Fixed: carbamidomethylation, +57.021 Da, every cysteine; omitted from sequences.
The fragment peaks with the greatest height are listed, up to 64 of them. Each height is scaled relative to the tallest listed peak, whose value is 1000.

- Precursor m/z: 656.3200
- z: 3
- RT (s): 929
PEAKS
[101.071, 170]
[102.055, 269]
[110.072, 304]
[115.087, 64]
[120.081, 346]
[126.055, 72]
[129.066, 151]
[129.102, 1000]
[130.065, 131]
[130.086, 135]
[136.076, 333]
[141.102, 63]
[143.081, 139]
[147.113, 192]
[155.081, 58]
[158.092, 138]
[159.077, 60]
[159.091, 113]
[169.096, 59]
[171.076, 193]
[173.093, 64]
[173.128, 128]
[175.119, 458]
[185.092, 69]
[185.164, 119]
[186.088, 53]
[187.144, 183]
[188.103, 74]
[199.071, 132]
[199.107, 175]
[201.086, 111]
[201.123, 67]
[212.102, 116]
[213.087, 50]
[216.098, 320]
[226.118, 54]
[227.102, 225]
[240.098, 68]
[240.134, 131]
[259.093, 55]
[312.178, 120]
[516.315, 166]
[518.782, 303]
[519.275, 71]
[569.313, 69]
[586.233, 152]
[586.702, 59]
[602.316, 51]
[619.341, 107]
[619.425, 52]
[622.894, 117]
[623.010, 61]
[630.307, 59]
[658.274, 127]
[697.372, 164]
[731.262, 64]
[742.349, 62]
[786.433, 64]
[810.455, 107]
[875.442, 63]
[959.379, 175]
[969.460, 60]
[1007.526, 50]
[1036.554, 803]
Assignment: NTN[Deamidated]AAEESLPEIQKEHR
How sure: moderate
Next best: N[Deamidated]TNAAEESLPEIQKEHR - very weak
The peaks do not settle the modification site.
Neutral mass: 1965.938 Da
Assignments (best match): 1036.554 y8; 175.119 y1; 216.098 b2; 110.072 imm H; 518.782 y8^2; 102.055 imm E; 101.071 imm Q; 697.372 y5; 158.092 y1-NH3; 199.071 b2-NH3; 312.178 y2; 810.455 y6; 188.103 a2; 569.313 y4

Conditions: The sample under study is from Homo sapiens. Sample details: strain: primary human umbilical vein endothelial cells (HUVEC); material: cells; extract: nuclear protein fraction; treatment: untreated control; method: Q Exactive, data-dependent label-free. enzyme=trypsin. Fragmentation type: HCD.